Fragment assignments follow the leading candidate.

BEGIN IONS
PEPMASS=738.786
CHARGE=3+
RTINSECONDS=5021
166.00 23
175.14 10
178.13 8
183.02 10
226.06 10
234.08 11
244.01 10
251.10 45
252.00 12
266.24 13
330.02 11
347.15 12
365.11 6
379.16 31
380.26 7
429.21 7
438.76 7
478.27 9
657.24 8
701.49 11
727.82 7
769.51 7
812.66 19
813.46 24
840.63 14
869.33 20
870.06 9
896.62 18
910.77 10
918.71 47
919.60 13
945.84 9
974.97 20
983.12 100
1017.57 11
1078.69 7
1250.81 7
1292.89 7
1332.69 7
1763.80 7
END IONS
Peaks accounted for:
mz,ion
175.14,y1
234.08,b2-NH3
251.10,b2
379.16,b3
380.26,b3+i
478.27,b4
701.49,y18^3
812.66,y14^2
840.63,y7
869.33,y15^2
918.71,y16^2
1078.69,y9-NH3
1292.89,y11-NH3
Proposed peptides:
1. IHQVLSQVTLVRPQLLTIR: 90%
Chemical formula: C100H176N30O26 | Monoisotopic mass: 2213.3372 Da | Matched intensity: 38% | Protein: Platelet-derived growth factor receptor alpha (pdgfrb, A0A8M9QKL5) | Location: 476-494 | Species: Danio rerio | Neutral mass: 2213.336 Da | Order not fixed by the main ion series: S6-R12, P13-I18

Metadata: The sample under study is from Danio rerio. Digestion protease: trypsin. Fragmentation: HCD; instrument: LTQ Orbitrap. Fragment tolerance: 0.5 m/z.